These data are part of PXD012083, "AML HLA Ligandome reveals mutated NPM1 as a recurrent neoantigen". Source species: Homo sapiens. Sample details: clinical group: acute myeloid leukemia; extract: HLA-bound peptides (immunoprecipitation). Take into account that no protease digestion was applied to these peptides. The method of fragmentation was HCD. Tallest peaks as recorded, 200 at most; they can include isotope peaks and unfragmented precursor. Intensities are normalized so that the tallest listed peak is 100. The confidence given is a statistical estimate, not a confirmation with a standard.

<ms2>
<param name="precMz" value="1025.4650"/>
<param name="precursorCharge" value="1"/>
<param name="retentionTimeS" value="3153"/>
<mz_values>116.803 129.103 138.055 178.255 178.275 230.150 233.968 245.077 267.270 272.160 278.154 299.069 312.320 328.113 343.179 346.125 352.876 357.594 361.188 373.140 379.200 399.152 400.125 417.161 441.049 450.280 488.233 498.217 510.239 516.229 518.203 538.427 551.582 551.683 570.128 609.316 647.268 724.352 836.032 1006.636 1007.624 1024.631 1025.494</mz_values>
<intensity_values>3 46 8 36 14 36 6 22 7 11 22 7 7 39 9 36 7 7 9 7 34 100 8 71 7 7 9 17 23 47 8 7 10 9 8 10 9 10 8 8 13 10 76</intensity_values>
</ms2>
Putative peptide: DETAVMTKM
Confidence in the match: 0.99
Calculated monoisotopic mass: 1024.4569 Da | Error: +0.8 ppm | Share of listed intensity explained: 54% | Backbone bonds with an ion: 6 of 8
Annotated peaks:
* 399.152 = b4-H2O+
* 417.161 = b4+
* 516.229 = b5+
* 346.125 = b3+
* 230.150 = internal TK
* 379.200 = y3+
* 510.239 = y4+
* 278.154 = y2+
* 245.077 = b2+
* 498.217 = b5-H2O+
* 272.160 = internal TAV
* 609.316 = y5+
* 647.268 = b6+
* 361.188 = y3-H2O+
* 488.233 = a5+